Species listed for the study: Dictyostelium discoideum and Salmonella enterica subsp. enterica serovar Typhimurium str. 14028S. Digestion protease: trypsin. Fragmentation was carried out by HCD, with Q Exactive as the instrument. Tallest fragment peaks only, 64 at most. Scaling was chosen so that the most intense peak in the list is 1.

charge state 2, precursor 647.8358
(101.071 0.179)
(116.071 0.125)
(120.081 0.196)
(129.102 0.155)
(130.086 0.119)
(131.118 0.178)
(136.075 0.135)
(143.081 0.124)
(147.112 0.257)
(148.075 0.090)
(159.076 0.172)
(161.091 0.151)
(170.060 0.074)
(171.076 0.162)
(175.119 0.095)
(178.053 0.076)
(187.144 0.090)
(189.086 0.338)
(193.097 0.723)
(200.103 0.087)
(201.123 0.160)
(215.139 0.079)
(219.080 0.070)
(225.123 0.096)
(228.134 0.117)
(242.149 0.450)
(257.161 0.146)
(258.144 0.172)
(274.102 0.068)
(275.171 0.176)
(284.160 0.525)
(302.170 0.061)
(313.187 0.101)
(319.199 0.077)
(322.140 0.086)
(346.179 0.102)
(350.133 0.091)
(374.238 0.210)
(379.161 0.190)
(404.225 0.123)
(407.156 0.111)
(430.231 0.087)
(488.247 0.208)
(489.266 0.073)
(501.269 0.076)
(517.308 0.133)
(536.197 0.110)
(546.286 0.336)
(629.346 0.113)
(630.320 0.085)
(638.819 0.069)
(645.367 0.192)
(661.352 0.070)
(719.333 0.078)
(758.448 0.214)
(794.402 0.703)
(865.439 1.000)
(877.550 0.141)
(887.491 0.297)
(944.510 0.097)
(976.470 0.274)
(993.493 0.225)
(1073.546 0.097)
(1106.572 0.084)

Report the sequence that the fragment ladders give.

The precursor ion at m/z 647.8358 carries charge 2+, so its neutral mass is 1293.657 Da.

Series: y; read from: C-terminus; start: water plus a proton (19.018):
y1 147.112: +128.094 = K
y2 275.171: +128.059 = Q
y3 374.238: +99.067 = V
y4 489.266: +115.028 = D
y5 546.286: +57.020 = G
y7 794.402: +248.116 = a gap (could be F + T, in either order)
y8 865.439: +71.037 = A
y9 993.493: +128.054 = Q
y10 1106.572: +113.079 = L/I
Taking the last y ion from MH+ leaves 188.09 = a gap (could be S + T, in either order)

The b-ion series, read from the N-terminus, with a start of 1.007 (one proton):
b2 189.086: +188.079 = a gap (could be G + M, or S + T, in either order)
b3 302.170: +113.084 = L/I
b4 430.231: +128.061 = Q
b5 501.269: +71.038 = A

Result: {188.079}LQA{248.116}GDVQK, incomplete where a mass is shown. L is written for L/I.

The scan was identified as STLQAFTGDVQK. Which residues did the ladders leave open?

ST accounts for the 188.079 gap (calc. 188.080).
FT accounts for the 248.116 gap (calc. 248.116).
Its calculated mass is 1293.656 Da, and the precursor gives 1293.657.

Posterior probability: 99%
Marked peaks:
m/z 865.44: y_8
m/z 794.40: y_7
m/z 284.16: b_3-H2O
m/z 242.15: internal LQ
m/z 189.09: b_2
m/z 546.29: y_5
m/z 976.47: y_9-NH3
m/z 147.11: y_1
m/z 993.49: y_9
m/z 374.24: y_3
m/z 488.25: y_9-H2O++
m/z 120.08: Imm-F
m/z 101.07: Imm-Q
m/z 275.17: y_2
m/z 159.08: internal TG
m/z 258.14: y_2-NH3
m/z 171.08: b_2-H2O
m/z 129.10: y_1-H2O
m/z 161.09: a_2
m/z 257.16: y_2-H2O
m/z 130.09: y_1-NH3
m/z 228.13: internal VQ
m/z 313.19: internal LQA
m/z 187.14: internal TL-CO
m/z 200.10: internal QA
m/z 430.23: b_4
m/z 630.32: b_6-H2O
m/z 1106.57: y_10
m/z 215.14: internal TL
m/z 501.27: b_5
m/z 489.27: y_4
m/z 274.10: internal TGD
m/z 302.17: b_3